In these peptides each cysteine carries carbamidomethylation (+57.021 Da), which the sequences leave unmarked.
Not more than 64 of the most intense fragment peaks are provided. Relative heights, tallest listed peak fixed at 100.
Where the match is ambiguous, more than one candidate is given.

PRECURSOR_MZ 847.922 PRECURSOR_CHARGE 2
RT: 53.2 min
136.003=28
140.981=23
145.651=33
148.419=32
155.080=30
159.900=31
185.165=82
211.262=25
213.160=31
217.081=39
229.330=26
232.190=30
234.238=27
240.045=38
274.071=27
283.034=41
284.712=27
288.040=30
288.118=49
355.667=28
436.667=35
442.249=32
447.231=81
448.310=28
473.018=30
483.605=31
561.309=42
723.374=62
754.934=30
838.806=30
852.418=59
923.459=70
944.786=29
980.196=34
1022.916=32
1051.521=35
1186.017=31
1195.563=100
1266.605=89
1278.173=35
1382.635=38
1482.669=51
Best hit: LVSEAGSQAEYLGTNR
Assignment confidence: firm, 99%
Close rivals: none found
Molecular formula: C71H115N21O27 | Theoretical neutral mass: 1693.8271 Da | Explained intensity: 42% | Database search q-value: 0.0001 | Order taken from the database: L1-V2, S3-E4, G6-S7, Y11-L12, G13-R16
Ions assigned: a2 at 185.165; b2 at 213.160; internal SEA at 288.118; y4 at 447.231; y6 at 723.374; y7 at 852.418; y8 at 923.459; y9 at 1051.521; y11 at 1195.563; y12 at 1266.605; y14 at 1482.669

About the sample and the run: Organism: Sparus aurata. Experimental condition: material: liver; trial: net handling; time: 45 days. Proteins were cut into peptides with trypsin. Tandem mass spectra were obtained on Q Exactive.